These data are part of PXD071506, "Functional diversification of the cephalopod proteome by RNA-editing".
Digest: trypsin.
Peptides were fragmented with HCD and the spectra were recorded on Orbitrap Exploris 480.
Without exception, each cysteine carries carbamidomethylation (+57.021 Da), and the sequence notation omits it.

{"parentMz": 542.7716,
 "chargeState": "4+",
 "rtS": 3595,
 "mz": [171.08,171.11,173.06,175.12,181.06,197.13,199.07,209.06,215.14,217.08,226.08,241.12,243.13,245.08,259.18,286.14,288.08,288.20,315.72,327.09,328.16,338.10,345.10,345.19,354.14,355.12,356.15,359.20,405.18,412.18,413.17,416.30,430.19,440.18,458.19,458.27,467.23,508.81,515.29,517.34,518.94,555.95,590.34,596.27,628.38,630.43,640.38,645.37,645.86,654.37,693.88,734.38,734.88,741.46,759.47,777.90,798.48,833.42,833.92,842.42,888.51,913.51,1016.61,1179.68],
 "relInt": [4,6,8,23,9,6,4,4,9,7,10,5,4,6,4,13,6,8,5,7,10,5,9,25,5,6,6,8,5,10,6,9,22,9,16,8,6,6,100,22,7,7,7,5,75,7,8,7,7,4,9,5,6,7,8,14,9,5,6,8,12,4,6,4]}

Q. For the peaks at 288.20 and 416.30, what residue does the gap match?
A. The step is 128.10; lysine (K) has residue mass 128.09 and matches it.

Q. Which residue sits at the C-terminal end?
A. R (arginine).

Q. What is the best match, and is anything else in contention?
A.
1. QNELESCQYKEEITKLR	99%

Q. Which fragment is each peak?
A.
- 175.12: y1
- 226.08: b2-NH3
- 259.18: y4^2+
- 288.20: y2
- 315.72: y5^2+
- 354.14: b3-H2O
- 355.12: b3-NH3
- 416.30: y3
- 467.23: b4-H2O
- 508.81: y8^2+
- 517.34: y4
- 518.94: y12^3+
- 590.34: y9^2+
- 596.27: b5-H2O
- 630.43: y5
- 645.37: y10-H2O^2+
- 645.86: y10-NH3^2+
- 654.37: y10^2+
- 734.38: y11^2+
- 734.88: y11^2+ iso1
- 741.46: y6-H2O
- 759.47: y6
- 777.90: y12^2+
- 833.42: y13-H2O^2+
- 833.92: y13-NH3^2+
- 842.42: y13^2+
- 888.51: y7
- 1016.61: y8
- 1179.68: y9

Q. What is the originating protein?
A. 60 kDa neurofilament protein (Q01240, Doryteuthis pealeii), residues 395 to 411 (not unique: other genes encoding it, 2).